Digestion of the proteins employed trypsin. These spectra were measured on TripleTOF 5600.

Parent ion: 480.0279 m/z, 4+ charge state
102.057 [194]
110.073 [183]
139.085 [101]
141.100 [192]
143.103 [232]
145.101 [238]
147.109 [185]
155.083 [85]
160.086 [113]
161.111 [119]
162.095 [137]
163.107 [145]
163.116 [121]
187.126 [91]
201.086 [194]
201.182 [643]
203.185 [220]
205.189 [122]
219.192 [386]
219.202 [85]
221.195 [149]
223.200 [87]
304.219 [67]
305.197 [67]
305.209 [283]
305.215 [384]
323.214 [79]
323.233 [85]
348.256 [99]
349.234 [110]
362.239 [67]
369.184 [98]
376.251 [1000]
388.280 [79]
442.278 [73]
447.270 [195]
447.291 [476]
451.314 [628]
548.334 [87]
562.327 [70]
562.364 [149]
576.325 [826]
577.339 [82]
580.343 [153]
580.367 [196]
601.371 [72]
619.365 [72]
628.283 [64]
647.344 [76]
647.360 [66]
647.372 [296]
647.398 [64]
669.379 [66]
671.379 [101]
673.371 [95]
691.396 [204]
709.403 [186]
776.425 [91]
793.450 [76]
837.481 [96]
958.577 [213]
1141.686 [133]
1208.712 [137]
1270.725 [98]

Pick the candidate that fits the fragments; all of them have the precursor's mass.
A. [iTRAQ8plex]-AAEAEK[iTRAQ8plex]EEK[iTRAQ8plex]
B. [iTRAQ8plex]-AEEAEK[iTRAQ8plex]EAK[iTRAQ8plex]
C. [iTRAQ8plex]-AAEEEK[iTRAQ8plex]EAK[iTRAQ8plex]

Option A. Matched ions (b and y): 13 for A, 2 for B and 5 for C.

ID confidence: secure, 99%
Ions assigned: 102.057 (immonium E), 201.086 (internal AE), 305.215 (tag ion), 348.256 (a(1)+), 376.251 (b(1)+), 447.291 (b(2)+), 451.314 (y(1)+), 548.334 (a(3)+), 562.364 (y(2)-H2O+), 576.325 (b(3)+), 577.339 (b(3)+ M+1), 580.367 (y(2)+), 619.365 (a(4)+), 647.372 (b(4)+), 669.379 (b(7)++), 671.379 (y(6)++), 691.396 (y(3)-H2O+), 709.403 (y(3)+), 776.425 (b(5)+), 1141.686 (y(4)+), 1208.712 (b(6)+), 1270.725 (y(5)+)